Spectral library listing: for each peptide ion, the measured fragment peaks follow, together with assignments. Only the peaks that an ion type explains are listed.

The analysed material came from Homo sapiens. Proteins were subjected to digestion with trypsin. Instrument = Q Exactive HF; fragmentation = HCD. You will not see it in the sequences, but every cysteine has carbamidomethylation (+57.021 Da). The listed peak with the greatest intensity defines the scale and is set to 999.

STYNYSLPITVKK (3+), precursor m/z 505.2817
129.102 999 y1-H2O
130.086 99 y1-NH3
136.076 835 imm Y
147.113 170 y1
161.092 171 a2
171.076 23 b2-H2O
189.087 95 b2
257.197 24 y2-H2O
275.207 129 y2
294.180 92 internal PIT-H2O
312.191 164 internal PIT
329.217 20 internal TVK
334.140 22 b3-H2O
343.234 125 y6++
347.135 81 internal NYS-H2O
365.146 18 internal NYS
374.275 72 y3
411.260 77 internal SLPI
441.178 23 internal YNY
448.182 20 b4-H2O
475.324 218 y4
539.354 59 internal PITVK
588.410 75 y5
685.460 500 y6
798.544 50 y7
885.578 114 y8
1048.635 50 y9
Chance of being right: 99%

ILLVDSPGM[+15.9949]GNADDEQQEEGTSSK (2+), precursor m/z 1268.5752
185.093 18 internal SP
185.165 85 internal LV-CO
199.181 266 a2
203.067 30 internal DS
213.160 41 internal LV
227.175 999 b2
234.145 86 y2
242.114 28 internal SPG
302.118 31 internal PGM[+15.9949]
321.176 201 y3
326.244 84 internal LLV
328.188 126 internal LVD
340.259 593 b3
415.217 51 internal LVDS
422.227 99 y4
439.328 48 b4
441.272 84 internal LLVD
461.237 40 y5-H2O
473.184 45 internal PGM[+15.9949]GN
479.247 505 y5
544.214 36 internal PGM[+15.9949]GNA
554.349 27 b5
590.284 28 y6-H2O
608.288 379 y6
641.385 86 b6
719.322 44 y7-H2O
737.333 263 y7
795.454 39 b8
847.391 41 y8-H2O
848.372 109 y8-NH3
865.386 268 y8
916.381 320 y18-CH4SO++
939.880 128 y18-NH3++
948.384 574 y18++
959.902 44 y19-CH4SO++
975.434 50 y9-H2O
976.421 51 y9-NH3
983.399 46 y19-NH3++
991.903 122 y19++
992.396 208 y19++ M+1
993.443 153 y9
1104.474 36 y10-H2O
1122.486 293 y10
1146.975 34 y22-NH3++
1237.523 275 y11
1352.538 249 y12
1423.565 228 y13
1537.644 112 y14
1594.645 334 y15
1798.724 46 y17
1799.714 84 y17 M+1
1831.751 228 y18-CH4SO
1832.753 289 y18-CH4SO M+1
1895.759 369 y18
1982.811 126 y19
2033.826 94 y20-CH4SO
2080.828 42 y20-NH3
2097.805 103 y20
Chance of being right: 99%

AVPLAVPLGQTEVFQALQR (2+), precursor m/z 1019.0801
143.118 16 a2
171.113 19 b2
175.119 32 y1
183.149 129 internal PL-CO
211.144 172 internal PL
268.166 62 b3
282.181 450 internal PLA
303.179 12 y2
310.211 12 internal VPL
353.255 132 a4
381.249 192 b4
416.261 15 y3
424.291 76 a5
452.287 297 b5
487.302 31 y4
523.364 15 a6
551.356 76 b6
615.355 11 y5
734.903 17 y13-H2O++
743.903 119 y13++
762.429 40 y6
861.496 42 y7
990.530 40 y8
1091.593 69 y9
1219.644 31 y10
1276.666 112 y11
1389.746 18 y12
1469.788 44 y13-NH3
1486.800 999 y13
1585.882 89 y14
1656.923 55 y15
Chance of being right: 99%